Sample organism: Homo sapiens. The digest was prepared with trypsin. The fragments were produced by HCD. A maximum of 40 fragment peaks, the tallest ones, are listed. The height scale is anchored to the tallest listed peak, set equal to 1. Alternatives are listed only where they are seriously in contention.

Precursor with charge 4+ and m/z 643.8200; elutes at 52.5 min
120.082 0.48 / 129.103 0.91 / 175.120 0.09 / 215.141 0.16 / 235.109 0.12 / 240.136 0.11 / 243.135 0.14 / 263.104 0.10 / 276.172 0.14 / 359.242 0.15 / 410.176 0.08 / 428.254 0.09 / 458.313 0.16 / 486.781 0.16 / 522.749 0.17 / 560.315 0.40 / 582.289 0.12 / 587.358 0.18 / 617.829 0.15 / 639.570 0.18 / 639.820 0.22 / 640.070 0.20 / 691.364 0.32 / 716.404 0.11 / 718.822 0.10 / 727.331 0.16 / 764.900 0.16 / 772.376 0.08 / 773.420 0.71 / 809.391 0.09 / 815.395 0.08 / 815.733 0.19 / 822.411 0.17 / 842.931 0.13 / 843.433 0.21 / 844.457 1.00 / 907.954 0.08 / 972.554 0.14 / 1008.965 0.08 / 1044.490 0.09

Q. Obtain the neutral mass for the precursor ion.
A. First m/z − 1.00728, then × 4: 2571.251 Da.

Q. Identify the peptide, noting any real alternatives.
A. KEGLKDEEDFFDFKAGEEVLAR
Conf.: high

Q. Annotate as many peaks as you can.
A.
  175.120 y1
  359.242 y3
  458.313 y4
  587.358 y5
  716.404 y6
  773.420 y7
  844.457 y8
  972.554 y9
  486.781 y9 2+
  560.315 y10 2+
  617.829 y11 2+
  691.364 y12 2+
  764.900 y13 2+
  822.411 y14 2+
  1008.965 y17 2+
  772.376 y20 3+
  815.395 y21 3+
  428.254 b4
  1044.490 b9
  522.749 b9 2+
  727.331 b12 2+
  240.136 b2-H2O
  718.822 b12-NH3 2+
  639.570 precursor-NH3 4+
  235.109 DF-CO internal
  263.104 DF internal
  276.172 FK internal
  410.176 DFF internal
  120.082 Imm-F
  639.820 precursor-NH3 4+ isotope
  640.070 precursor-NH3 4+ 2nd isotope
  815.733 y21 3+ isotope

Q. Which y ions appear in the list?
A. y1, y3, y4, y5, y6, y7, y8, y9, y10, y11, y12, y13, y14, y17, y20 and y21.

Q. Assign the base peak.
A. The ion observed at m/z 844.457 is y8. It represents the last 8 residues (AGEEVLAR), charge 1+.

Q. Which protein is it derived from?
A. PHD finger protein 20-like protein 1 (PHF20L1, A8MW92), residues 75 to 96.

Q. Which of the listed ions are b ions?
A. b4, b9 and b12.